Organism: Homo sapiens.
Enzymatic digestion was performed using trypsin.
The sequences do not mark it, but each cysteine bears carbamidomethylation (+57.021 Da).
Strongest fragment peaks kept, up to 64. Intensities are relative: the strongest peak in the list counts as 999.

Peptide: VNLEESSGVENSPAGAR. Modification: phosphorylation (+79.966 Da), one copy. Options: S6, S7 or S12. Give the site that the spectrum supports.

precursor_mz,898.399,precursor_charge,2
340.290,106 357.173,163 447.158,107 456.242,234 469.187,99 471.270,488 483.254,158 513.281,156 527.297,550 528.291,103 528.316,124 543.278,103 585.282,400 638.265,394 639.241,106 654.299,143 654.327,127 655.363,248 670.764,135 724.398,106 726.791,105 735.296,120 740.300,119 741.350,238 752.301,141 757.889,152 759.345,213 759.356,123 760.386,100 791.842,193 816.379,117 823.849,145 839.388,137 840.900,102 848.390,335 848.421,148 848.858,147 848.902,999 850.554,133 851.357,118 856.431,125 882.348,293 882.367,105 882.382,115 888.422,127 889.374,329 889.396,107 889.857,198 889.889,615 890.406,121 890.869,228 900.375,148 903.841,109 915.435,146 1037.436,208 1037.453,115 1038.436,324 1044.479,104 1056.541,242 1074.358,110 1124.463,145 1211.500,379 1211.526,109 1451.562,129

S12 fits y6+ at 638.265, b9+ at 915.435 and y10+ at 1037.436; the alternative, S7, fails to. S12, not S6, is consistent with y6+ at 638.265, b9+ at 915.435 and y10+ at 1037.436. The modification sits at S12, so the peptide is VNLEESSGVENS(ph)PAGAR.

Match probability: 0.99
Fragment assignments: {"internal-NLE": 357.173, "b4+": 456.242, "y5+": 471.270, "b5+": 585.282, "y6+": 638.265, "b6-H2O+": 654.299, "y7-H3PO4+": 654.327, "y13++": 670.764, "y14-NH3++": 726.791, "y14++": 735.296, "b7-H2O+": 741.350, "y7+": 752.301, "b7+": 759.356, "y15++": 791.842, "b8+": 816.379, "y16++": 848.858, "p-H2O++": 889.396, "p-NH3++": 889.889, "b9+": 915.435, "y10+": 1037.436, "b10+": 1044.479, "y11+": 1124.463, "y12+": 1211.500, "y14-H2O+": 1451.562}